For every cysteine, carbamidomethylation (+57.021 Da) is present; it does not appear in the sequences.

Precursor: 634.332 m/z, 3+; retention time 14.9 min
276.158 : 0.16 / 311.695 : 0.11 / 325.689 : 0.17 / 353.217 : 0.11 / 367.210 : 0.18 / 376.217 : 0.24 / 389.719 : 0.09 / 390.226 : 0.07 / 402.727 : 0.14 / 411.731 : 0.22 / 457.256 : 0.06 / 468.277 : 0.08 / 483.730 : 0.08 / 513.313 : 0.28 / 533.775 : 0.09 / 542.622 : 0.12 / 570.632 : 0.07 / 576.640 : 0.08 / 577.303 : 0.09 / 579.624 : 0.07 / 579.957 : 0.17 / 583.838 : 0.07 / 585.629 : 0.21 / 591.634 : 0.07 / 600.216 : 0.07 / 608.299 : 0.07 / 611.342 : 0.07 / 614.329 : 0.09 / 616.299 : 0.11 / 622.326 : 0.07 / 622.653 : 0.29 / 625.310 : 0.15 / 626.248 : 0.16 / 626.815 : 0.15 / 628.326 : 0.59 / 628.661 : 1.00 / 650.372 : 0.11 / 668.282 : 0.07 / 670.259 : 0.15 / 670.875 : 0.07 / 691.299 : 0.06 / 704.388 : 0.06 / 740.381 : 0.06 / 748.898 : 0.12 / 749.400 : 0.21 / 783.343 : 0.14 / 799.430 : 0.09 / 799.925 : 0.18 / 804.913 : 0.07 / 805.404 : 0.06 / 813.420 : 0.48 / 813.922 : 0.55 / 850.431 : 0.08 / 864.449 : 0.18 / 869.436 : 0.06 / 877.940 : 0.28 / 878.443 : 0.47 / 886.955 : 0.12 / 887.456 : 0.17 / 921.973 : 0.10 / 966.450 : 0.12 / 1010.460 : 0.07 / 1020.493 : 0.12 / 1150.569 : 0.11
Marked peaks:
y2: 276.16
b6++: 325.69
b7-H2O++: 367.21
b7++: 376.22
b8-H2O++: 402.73
b8++: 411.73
b9++: 468.28
y7++: 483.73
b5: 513.31
b11-NH3++: 611.34
p-H2O+++: 628.33
p-NH3+++: 628.66
b6: 650.37
b13-NH3++: 740.38
b13++: 748.90
b13++ 13C: 749.40
b14-NH3++: 804.91
b14++: 813.42
b14++ 13C: 813.92
b15-NH3++: 869.44
b15++: 877.94
b15++ 13C: 878.44
y7: 966.45
y9: 1150.57
What it could be:
1. RVVASHTAIFREEEEK | 0.99
Modifications: none
Formula: C82H133N25O27
Bond coverage: 8 of 15
Precursor neutral mass: 1899.974 Da
Residues whose order the peaks leave open: R1-S5, F10-E13

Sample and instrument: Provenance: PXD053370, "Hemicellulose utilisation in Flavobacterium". Sampled organism(s): Flavobacterium sp. F52. Cultures harvested at mid-late growth, lysed by boiling in LDS buffer, single SDS-PAGE gel band excised, reduced/alkylated, trypsin digested; nanoLC-ESI-MS/MS on Orbitrap Fusion, 60 min gradient, 25 cm column; MaxQuant LFQ. The sample: material: whole cells; medium: minimal A medium with glucose. The peptides come from proteins digested with trypsin. Measured on Orbitrap Fusion.